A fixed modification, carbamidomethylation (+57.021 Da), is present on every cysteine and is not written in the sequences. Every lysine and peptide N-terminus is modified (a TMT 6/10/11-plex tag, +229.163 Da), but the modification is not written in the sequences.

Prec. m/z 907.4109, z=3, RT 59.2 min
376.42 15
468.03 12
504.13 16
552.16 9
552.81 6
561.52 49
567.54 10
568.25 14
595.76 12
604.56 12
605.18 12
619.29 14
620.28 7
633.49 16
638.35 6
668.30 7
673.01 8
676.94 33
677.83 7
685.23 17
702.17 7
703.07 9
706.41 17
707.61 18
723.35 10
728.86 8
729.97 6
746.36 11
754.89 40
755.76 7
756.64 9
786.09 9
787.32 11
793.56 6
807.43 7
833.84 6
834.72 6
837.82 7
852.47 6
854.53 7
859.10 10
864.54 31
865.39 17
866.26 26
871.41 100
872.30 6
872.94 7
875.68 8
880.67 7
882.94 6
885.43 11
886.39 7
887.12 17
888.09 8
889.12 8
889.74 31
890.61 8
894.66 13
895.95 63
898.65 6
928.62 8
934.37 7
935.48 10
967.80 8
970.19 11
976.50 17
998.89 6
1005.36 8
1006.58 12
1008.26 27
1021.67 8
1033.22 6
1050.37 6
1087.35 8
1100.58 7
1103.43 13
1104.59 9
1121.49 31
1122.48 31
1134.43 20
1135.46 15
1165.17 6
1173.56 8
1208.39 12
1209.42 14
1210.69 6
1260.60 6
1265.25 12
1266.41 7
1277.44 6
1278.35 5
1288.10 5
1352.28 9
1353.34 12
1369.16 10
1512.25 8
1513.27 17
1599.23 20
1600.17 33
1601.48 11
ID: TQCPAFAEMSCSPCGTSDQK (secure)
PTMs: only the fixed ones
Calculated monoisotopic mass: 2719.2116 Da
Precursor mass error: -0.3 ppm
Bond coverage: 12 of 19
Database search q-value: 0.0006
Species: Mus musculus
Observed mass: 2719.211 Da
Interpreted peaks:
* 376.42 = y(1)
* 504.13 = y(2)
* 706.41 = y(4)
* 807.43 = y(5)
* 864.54 = y(6)
* 1121.49 = y(8)
* 561.52 = y(8)++
* 1208.39 = y(9)
* 685.23 = y(10)++
* 967.80 = y(15)++
* 787.32 = b(5)
* 934.37 = b(6)
* 1005.36 = b(7)
* 1134.43 = b(8)
* 676.94 = b(10)++
* 1008.26 = b(16)++
* 1103.43 = y(8)-H2O
* 1122.48 = y(18)-H2O++
* 998.89 = b(16)-H2O++
* 619.29 = y(3) or b(3)
* 865.39 = y(6) iso1
* 1104.59 = y(8)-H2O iso1
* 1135.46 = b(8) iso1

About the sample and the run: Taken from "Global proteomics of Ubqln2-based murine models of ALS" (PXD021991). Species in the dataset: Homo sapiens and Mus musculus. Recorded for this sample: material: hippocampus; tmt channels: Ubqln2 knockout and wild type littermates mixed; method: TMT10-plex SPS-MS3, Orbitrap Fusion; fraction: 2. Peptides were produced with trypsin as the protease. The fragments were produced by CID. Expect fragment mass errors of up to 0.5 m/z.